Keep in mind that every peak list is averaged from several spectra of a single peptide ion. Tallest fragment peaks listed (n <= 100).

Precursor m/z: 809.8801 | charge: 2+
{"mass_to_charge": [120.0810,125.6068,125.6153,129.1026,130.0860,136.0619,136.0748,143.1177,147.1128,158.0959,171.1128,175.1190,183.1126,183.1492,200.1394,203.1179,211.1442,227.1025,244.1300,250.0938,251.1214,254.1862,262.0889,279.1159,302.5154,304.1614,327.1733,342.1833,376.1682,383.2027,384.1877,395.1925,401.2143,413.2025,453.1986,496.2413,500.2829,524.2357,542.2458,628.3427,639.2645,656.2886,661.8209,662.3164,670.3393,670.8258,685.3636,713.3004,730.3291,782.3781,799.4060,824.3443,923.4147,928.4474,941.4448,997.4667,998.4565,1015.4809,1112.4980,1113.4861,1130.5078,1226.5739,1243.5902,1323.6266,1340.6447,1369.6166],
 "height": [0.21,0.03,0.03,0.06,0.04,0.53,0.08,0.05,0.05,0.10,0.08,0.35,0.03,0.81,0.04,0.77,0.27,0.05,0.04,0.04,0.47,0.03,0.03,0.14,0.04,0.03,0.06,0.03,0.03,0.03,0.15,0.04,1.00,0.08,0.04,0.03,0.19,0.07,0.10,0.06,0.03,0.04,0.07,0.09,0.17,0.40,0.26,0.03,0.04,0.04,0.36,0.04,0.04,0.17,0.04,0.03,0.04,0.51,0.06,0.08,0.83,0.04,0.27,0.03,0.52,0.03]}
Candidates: {"FMPLDSENGQVPER": "very high"}
Modifications: none
Chemical formula: C69H107N19O24S
Theoretical neutral mass: 1617.7457 Da
Intensity explained: 74%
Order not shown by the fragments: F1-M2
Explained peaks: [(401.2143, "y3"), (1130.5078, "y10"), (183.1492, "internal PL-CO"), (1340.6447, "y12"), (1015.4809, "y9"), (251.1214, "a2"), (670.8258, "y12 2+"), (799.4060, "y7"), (175.1190, "y1"), (211.1442, "internal PL"), (1243.5902, "y11"), (685.3636, "y6"), (120.0810, "imm F"), (500.2829, "y4"), (928.4474, "y8"), (384.1877, "y3-NH3"), (279.1159, "b2"), (542.2458, "internal PLDSE"), (662.3164, "y12-NH3 2+"), (413.2025, "internal PLDS"), (1113.4861, "y10-NH3"), (661.8209, "y12-H2O 2+"), (628.3427, "y5"), (1112.4980, "y10-H2O"), (227.1025, "internal PE"), (656.2886, "internal PLDSEN"), (782.3781, "y7-NH3"), (998.4565, "y9-NH3"), (1226.5739, "y11-NH3"), (376.1682, "b3"), (997.4667, "y9-H2O"), (342.1833, "internal MPL"), (304.1614, "y2"), (1323.6266, "y12-NH3"), (383.2027, "y3-H2O")]

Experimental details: The sample was sourced from Escherichia coli. Frag. method: HCD.